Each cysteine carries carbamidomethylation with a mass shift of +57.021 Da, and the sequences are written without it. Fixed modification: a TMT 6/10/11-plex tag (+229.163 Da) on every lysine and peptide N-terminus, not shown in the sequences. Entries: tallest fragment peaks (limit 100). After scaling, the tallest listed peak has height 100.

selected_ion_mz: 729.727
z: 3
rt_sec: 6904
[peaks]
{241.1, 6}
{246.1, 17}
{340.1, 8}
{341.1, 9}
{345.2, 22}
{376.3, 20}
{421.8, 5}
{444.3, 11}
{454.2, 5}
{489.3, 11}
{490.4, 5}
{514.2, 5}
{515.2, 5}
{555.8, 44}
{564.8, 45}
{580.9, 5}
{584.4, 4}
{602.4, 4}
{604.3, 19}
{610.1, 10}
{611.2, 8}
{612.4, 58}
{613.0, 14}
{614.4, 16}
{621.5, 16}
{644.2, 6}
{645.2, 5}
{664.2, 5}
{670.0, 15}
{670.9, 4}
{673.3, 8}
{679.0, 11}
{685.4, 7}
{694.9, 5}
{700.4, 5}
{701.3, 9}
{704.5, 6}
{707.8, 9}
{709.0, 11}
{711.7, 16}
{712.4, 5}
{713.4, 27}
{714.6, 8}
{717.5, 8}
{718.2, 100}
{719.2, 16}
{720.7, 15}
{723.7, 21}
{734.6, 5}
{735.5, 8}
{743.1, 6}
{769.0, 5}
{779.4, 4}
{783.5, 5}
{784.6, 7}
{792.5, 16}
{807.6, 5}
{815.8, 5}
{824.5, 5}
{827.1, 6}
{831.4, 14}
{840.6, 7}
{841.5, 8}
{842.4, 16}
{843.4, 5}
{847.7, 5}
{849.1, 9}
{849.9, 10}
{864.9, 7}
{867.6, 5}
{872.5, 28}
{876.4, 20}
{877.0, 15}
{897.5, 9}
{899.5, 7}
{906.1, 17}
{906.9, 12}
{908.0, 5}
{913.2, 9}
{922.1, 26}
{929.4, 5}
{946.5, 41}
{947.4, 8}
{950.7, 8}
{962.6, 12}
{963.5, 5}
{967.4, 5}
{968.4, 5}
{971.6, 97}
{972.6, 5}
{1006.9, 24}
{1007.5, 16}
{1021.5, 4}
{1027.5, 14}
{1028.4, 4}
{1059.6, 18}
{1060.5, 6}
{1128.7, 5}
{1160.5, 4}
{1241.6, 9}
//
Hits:
#1 SPTVVEGQTLDLNCVVAR | 99%
Mods: only the fixed ones | Molecular formula: C90[13C]4H160N25[15N]O31S | Monoisotopic mass: 2186.1568 Da | Protein's organism: Homo sapiens
Labelled peaks:
y2 246.1
y3 345.2
y4 444.3
b3 515.2
b9-H2O 2+ 555.8
b9 2+ 564.8
y10 2+ 580.9
y5 604.3
b10-H2O 2+ 612.4
b4 614.4
b10 2+ 621.5
b11-H2O 2+ 670.0
y12 2+ 673.3
b11 2+ 679.0
y6-NH3 701.3
b5 713.4
b5 M+1 714.6
y6 718.2
y6 M+1 719.2
prec-H2O 3+ 723.7
b12 2+ 735.5
b13 2+ 792.5
b6-H2O 824.5
y7 831.4
b6 842.4
b6 M+1 843.4
b14 2+ 872.5
b7 899.5
b15 2+ 922.1
y8-NH3 929.4
y8 946.5
y8 M+1 947.4
b16-H2O 2+ 962.6
b16 2+ 971.6
b17 2+ 1006.9
b8 1027.5
b8 M+1 1028.4
y9 1059.6
y9 M+1 1060.5
b9 1128.7
y10 1160.5
b10 1241.6

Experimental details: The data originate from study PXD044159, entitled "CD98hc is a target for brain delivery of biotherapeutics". The analysed material came from Homo sapiens. The proteins had been digested by trypsin. Run on Orbitrap Fusion, fragmented with CID. Fragment tolerance: 0.5 m/z.